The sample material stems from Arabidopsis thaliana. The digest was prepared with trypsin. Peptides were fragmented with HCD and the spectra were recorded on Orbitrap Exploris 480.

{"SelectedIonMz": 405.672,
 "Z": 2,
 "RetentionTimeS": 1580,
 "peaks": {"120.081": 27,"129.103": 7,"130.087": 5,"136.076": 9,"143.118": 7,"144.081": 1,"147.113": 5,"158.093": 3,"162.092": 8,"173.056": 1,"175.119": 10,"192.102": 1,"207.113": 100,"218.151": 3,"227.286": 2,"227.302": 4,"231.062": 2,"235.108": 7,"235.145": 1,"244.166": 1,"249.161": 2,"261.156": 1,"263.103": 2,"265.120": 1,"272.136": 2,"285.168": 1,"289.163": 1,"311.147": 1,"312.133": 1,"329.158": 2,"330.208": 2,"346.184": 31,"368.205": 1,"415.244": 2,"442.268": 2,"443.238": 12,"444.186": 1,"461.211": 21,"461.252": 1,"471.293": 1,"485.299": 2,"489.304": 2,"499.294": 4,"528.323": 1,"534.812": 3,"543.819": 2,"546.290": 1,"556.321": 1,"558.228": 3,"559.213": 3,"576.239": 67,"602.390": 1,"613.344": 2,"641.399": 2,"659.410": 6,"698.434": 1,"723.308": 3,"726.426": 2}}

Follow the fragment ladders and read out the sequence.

The precursor is at m/z 405.672, its charge is 2+, and its neutral mass is 809.329 Da.

Stepping through the y ions from the C-terminus, beginning from water plus a proton (19.018):
y1 175.119: +156.101 = R
y2 289.163: +114.044 = N
y3 346.184: +57.021 = G
y4 461.211: +115.027 = D
y5 576.239: +115.028 = D
y6 723.308: +147.069 = F
MH+ exceeds the last y ion by 87.03, corresponding to S

So the match is SFDDGNR, and its mass works out to 809.330 Da.

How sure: 0.99
Matched peaks: 120.08 imm(F); 158.09 y1-NH3; 173.06 internal-DG; 175.12 y1; 207.11 a2; 231.06 internal-DD; 235.11 b2; 263.10 internal-FD; 272.14 y2-NH3; 289.16 y2; 329.16 y3-NH3; 346.18 y3; 444.19 y4-NH3; 461.21 y4; 558.23 y5-H2O; 559.21 y5-NH3; 576.24 y5; 723.31 y6